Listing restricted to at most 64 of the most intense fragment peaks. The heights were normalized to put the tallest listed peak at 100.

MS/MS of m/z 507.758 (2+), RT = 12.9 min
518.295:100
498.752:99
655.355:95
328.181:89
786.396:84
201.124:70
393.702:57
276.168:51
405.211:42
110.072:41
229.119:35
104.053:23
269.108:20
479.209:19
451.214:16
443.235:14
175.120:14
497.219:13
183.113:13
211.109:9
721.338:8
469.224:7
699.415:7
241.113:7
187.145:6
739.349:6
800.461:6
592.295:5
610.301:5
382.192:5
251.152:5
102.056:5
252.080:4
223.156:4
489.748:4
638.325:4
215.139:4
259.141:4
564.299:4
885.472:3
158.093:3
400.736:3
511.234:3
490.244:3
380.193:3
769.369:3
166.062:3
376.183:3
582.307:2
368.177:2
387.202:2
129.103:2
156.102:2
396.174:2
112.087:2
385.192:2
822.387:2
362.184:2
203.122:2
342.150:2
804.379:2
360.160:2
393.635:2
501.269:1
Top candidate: EVMHIETR
Probability: 0.99
Modified residues: none | Molecular formula: C42H71N13O14S | Share of listed intensity explained: 92% | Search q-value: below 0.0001 | Source protein: Diaminopimelate epimerase (dapF, A0A1M6BQT5) | Location: 94-101 | Measured neutral mass: 1013.501 Da
What each peak is: 518.295 (y4); 498.752 (precursor-H2O²⁺); 655.355 (y5); 328.181 (y5²⁺); 786.396 (y6); 201.124 (a2); 393.702 (y6²⁺); 276.168 (y2); 405.211 (y3); 110.072 (imm(H)); 229.119 (b2); 104.053 (imm(M)); 269.108 (int. MH); 479.209 (b4-H2O); 443.235 (y7²⁺); 175.120 (y1); 497.219 (b4); 211.109 (b2-H2O); 721.338 (b6-H2O); 469.224 (a4); 241.113 (int. MH-CO); 739.349 (b6); 592.295 (b5-H2O); 610.301 (b5); 382.192 (int. MHI); 251.152 (int. HI); 102.056 (a1); 223.156 (int. HI-CO); 638.325 (y5-NH3); 259.141 (y2-NH3); 885.472 (y7); 158.093 (y1-NH3); 511.234 (int. MHIE); 380.193 (int. HIE); 769.369 (y6-NH3); 582.307 (a5); 368.177 (int. VMH); 387.202 (y3-H2O); 112.087 (imm(R-NH3)); 385.192 (y6-NH3²⁺); 822.387 (b7-H2O); 362.184 (int. HIE-H2O); 342.150 (b3-H2O); 360.160 (b3); 501.269 (y4-NH3)

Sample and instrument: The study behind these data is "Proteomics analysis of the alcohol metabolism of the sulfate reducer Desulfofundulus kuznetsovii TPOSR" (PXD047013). The sample derives from Desulfofundulus sp. TPOSR. Experimental condition: strain: TPOSR (DSM 110707); genome: GCF_011393055.1; material: cells; treatment: lactate (20 mM) as electron donor; time: mid-exponential phase. Digestion enzyme: trypsin. Precursors were fragmented using HCD; instrument: Orbitrap Exploris 480.